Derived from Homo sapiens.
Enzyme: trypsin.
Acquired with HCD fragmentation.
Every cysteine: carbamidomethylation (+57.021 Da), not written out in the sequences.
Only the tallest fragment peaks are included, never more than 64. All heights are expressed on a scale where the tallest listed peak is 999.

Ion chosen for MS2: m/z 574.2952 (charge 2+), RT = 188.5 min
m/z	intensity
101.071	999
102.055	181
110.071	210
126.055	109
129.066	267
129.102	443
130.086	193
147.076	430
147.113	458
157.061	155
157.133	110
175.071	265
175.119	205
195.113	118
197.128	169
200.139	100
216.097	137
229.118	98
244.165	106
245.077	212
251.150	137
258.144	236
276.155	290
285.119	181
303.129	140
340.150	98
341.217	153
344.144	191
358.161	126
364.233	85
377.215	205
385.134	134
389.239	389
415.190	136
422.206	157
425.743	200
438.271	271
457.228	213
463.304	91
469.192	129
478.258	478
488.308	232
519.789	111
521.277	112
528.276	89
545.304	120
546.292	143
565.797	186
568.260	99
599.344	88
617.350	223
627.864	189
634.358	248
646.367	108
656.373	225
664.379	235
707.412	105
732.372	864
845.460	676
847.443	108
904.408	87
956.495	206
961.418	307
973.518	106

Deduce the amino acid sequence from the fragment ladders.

The uncharged mass of the precursor at m/z 574.2952 (2+) is 1146.576 Da.

We read the y series from the C-terminus, starting from water plus a proton (19.018):
y1 147.113: +128.095 = K
y2 276.155: +129.042 = E
y3 389.239: +113.084 = L/I
y4 488.308: +99.069 = V
y5 617.350: +129.042 = E
y6 732.372: +115.022 = D
y7 845.460: +113.088 = L/I
y8 973.518: +128.058 = Q
The whole peptide (MH+) lies 174.07 above the last y ion, matching maybe S + S

b-ion series, N-terminus onward, starting at 1.007 (a proton):
b2 175.071: +174.064 = maybe S + S
b3 303.129: +128.058 = Q

So far the sequence reads [174.064]QLDEVLEK, with masses in place of the unread parts. I and L are not distinguished.

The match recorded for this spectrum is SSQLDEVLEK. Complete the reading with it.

The gap of 174.064 is SS, calculated 174.064.
The peptide's calculated mass is 1146.577 Da.

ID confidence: 99%
Assignments:
mz,ion
101.071,imm(Q)
102.055,imm(E)
129.102,y1-H2O
130.086,y1-NH3
147.076,a2
147.113,y1
157.061,b2-H2O
175.071,b2
216.097,internal SQ
229.118,internal LD
245.077,internal DE
258.144,y2-H2O
276.155,y2
285.119,b3-H2O
303.129,b3
340.150,internal LDE-H2O
344.144,internal DEV
358.161,internal LDE
389.239,y3
457.228,internal LDEV
478.258,y8-H2O^2
488.308,y4
599.344,y5-H2O
617.350,y5
732.372,y6
845.460,y7
956.495,y8-NH3
973.518,y8